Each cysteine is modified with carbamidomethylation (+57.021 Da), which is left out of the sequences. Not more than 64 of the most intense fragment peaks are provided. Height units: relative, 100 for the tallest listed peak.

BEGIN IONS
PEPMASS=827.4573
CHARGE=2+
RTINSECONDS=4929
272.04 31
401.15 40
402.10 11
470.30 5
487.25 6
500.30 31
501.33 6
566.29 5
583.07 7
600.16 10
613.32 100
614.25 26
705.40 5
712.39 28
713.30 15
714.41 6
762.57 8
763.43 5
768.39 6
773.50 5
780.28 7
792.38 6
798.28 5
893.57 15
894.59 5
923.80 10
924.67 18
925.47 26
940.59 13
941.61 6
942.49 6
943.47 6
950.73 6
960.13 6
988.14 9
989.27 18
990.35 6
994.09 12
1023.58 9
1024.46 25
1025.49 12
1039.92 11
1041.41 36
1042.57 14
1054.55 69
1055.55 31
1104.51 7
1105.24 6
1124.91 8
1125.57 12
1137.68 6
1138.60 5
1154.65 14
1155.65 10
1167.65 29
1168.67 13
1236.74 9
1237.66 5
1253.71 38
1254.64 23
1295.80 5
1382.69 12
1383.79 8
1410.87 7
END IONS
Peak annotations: y2 = 272.04; y3 = 401.15; y3 M+1 = 402.10; b4-NH3 = 470.30; b4 = 487.25; y4 = 500.30; y4 M+1 = 501.33; b5 = 600.16; y5 = 613.32; y5 M+1 = 614.25; y12++ = 705.40; y6 = 712.39; y6 M+1 = 713.30; b8-NH3 = 925.47; y8 = 940.59; y8 M+1 = 941.61; b9-H2O = 1023.58; b9-NH3 = 1024.46; b9-NH3 M+1 = 1025.49; b9 = 1041.41; b9 M+1 = 1042.57; y9 = 1054.55; y9 M+1 = 1055.55; b10-NH3 = 1137.68; b10 = 1154.65; b10 M+1 = 1155.65; y10 = 1167.65; y10 M+1 = 1168.67; b11 = 1253.71; b11 M+1 = 1254.64; y11 = 1295.80; b12 = 1382.69; b12 M+1 = 1383.79
Peptide matches:
1. IMNQINDLVIVEPR (confidence 99%)
Elemental formula: C72H124N20O22S; Calculated monoisotopic mass: 1652.8920 Da; Explained intensity: 74%; Measured neutral mass: 1652.900 Da

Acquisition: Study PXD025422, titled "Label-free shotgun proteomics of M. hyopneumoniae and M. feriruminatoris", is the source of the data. The study's record names Mesomycoplasma hyopneumoniae 232 and Mycoplasma feriruminatoris. Washed cell pellets lysed in urea or SDS (FASP) buffer, reduced, alkylated, digested with Lys-C then trypsin, C18 desalted; nanoLC C18 120 min gradient on LTQ-Orbitrap Velos Pro, positive DDA top-20 CID. Sample details: strain: 232; material: cells; medium: Hayflick medium without glucose with 0.5% sodium pyruvate; time: 48 h growth. Digestion enzyme: trypsin. MS2 spectra: CID, acquired on LTQ Orbitrap Velos. Fragment m/z values are accurate only to about 0.5.